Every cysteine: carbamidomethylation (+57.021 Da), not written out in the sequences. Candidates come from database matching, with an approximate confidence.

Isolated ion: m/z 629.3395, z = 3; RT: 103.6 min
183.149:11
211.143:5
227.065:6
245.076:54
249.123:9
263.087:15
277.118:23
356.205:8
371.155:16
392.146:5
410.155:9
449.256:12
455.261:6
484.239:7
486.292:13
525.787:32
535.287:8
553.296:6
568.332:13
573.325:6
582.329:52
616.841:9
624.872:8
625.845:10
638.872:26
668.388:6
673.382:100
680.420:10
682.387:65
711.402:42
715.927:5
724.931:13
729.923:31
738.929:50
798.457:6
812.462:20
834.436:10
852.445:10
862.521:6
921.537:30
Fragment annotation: y(2) at 263.087, y(3) at 410.155, b(6) at 680.420, b(10)^2+ at 525.787, b(11)^2+ at 582.329, b(12)^2+ at 638.872, b(13)^2+ at 682.387, b(14)^2+ at 738.929, b(15)^2+ at 812.462, y(2)-H2O at 245.076, y(3)-H2O at 392.146, b(11)-H2O^2+ at 573.325, b(13)-H2O^2+ at 673.382, b(14)-H2O^2+ at 729.923, PL-CO internal at 183.149, PL internal at 211.143, FE-CO internal at 249.123, FE internal at 277.118, PGTD internal at 371.155, PGTDI internal at 484.239
First choice: RGQKPLPGTDIISLFED (very likely)
Chemical formula: C84H136N22O27; Theoretical neutral mass: 1884.9945 Da; Intensity explained: 71%; Measured neutral mass: 1884.997 Da; Peptide ends: one end was not made by the enzyme

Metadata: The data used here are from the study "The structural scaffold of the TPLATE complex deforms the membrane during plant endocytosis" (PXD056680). The sample under study is from Arabidopsis thaliana. Enzyme: trypsin.